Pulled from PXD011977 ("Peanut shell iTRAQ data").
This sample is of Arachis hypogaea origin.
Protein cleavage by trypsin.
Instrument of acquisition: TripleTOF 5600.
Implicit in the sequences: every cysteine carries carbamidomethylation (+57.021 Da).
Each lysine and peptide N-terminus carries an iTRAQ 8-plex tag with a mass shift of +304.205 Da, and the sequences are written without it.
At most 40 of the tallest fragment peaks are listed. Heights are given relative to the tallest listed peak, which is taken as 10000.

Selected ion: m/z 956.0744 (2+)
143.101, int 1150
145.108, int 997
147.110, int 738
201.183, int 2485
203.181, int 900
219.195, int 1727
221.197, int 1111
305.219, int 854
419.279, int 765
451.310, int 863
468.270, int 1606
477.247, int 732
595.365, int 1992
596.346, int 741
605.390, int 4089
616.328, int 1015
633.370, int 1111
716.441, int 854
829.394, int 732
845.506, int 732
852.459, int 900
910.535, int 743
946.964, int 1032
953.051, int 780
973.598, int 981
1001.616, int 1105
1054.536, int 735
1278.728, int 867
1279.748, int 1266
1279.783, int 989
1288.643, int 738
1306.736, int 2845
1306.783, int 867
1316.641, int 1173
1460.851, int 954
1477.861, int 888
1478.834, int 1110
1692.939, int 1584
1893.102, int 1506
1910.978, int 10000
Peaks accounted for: y1 (451.310), y3 (605.390), b3-NH3 (616.328), b3 (633.370), b5 (845.506), y6 (910.535), b7 (1001.616), b10 (1306.736)
Rank 1: RGDIVGVTGFPGK
Reliability: probable, 90%
PTMs: only the fixed ones
Mass error: +7.5 ppm
Intensity explained: 22%
Bonds covered: 5 of 12
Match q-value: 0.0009
Measured neutral mass: 1910.134 Da
Order taken from the database: R1-D3, I4-V5, G6-V7, T8-F10, P11-G12